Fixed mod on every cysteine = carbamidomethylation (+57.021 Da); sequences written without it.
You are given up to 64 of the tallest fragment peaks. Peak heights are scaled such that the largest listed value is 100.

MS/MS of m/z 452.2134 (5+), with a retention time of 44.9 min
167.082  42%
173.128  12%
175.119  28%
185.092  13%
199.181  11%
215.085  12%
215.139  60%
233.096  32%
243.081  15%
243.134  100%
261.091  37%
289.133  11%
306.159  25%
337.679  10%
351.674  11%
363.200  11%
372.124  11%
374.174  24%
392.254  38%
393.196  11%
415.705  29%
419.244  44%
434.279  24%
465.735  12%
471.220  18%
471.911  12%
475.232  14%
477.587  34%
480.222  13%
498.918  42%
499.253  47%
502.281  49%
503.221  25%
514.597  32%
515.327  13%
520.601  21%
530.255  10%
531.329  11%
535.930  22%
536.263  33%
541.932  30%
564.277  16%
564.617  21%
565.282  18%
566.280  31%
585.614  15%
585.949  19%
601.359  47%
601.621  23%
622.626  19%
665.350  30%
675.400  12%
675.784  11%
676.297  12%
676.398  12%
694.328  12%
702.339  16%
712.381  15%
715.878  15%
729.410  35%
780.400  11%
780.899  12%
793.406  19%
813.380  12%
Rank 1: LEMEMEAARHEHQVM(+15.99)LMR
Confidence in the match: confident
Chemical formula: C92H153N29O29S4
Calculated monoisotopic mass: 2256.0272 Da
Backbone bonds with an ion: 13 of 17
From protein: Non-POU domain-containing octamer-binding protein (NONO, Q15233)
Protein's organism: Homo sapiens
Observed mass: 2256.031 Da
Peak labels:
167.082  42% "?"
173.128  12% "?"
175.119  28% "y1"
185.092  13% "?"
199.181  11% "?"
215.085  12% "?"
215.139  60% "a2"
233.096  32% "?"
243.081  15% "?"
243.134  100% "b2"
261.091  37% "?"
289.133  11% "y2-NH3"
306.159  25% "y2"
337.679  10% "?"
351.674  11% "?"
363.200  11% "?"
372.124  11% "?"
374.174  24% "b3"
392.254  38% "?"
393.196  11% "?"
415.705  29% "?"
419.244  44% "y3"
434.279  24% "?"
465.735  12% "y7²⁺"
471.220  18% "?"
471.911  12% "?"
475.232  14% "?"
477.587  34% "?"
480.222  13% "?"
498.918  42% "y12³⁺"
499.253  47% "y12³⁺ M+1"
502.281  49% "y4-CH4SO"
503.221  25% "b4"
514.597  32% "?"
515.327  13% "?"
520.601  21% "?"
530.255  10% "y8²⁺"
531.329  11% "?"
535.930  22% "?"
536.263  33% "?"
541.932  30% "y13³⁺"
564.277  16% "?"
564.617  21% "?"
565.282  18% "?"
566.280  31% "y4"
585.614  15% "y14³⁺"
585.949  19% "y14³⁺ M+1"
601.359  47% "?"
601.621  23% "?"
622.626  19% "?"
665.350  30% "y5"
675.400  12% "?"
675.784  11% "?"
676.297  12% "?"
676.398  12% "?"
694.328  12% "?"
702.339  16% "?"
712.381  15% "?"
715.878  15% "?"
729.410  35% "y6-CH4SO"
780.400  11% "?"
780.899  12% "?"
793.406  19% "y6"
813.380  12% "?"

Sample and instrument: The sample was taken from Homo sapiens. Experimental condition: strain: U2OS; treatment: hydroxyurea; time: 2 h; extract: His10-SUMO-2 conjugate purification (denaturing). The protease here was trypsin. MS2 fragmentation method: HCD.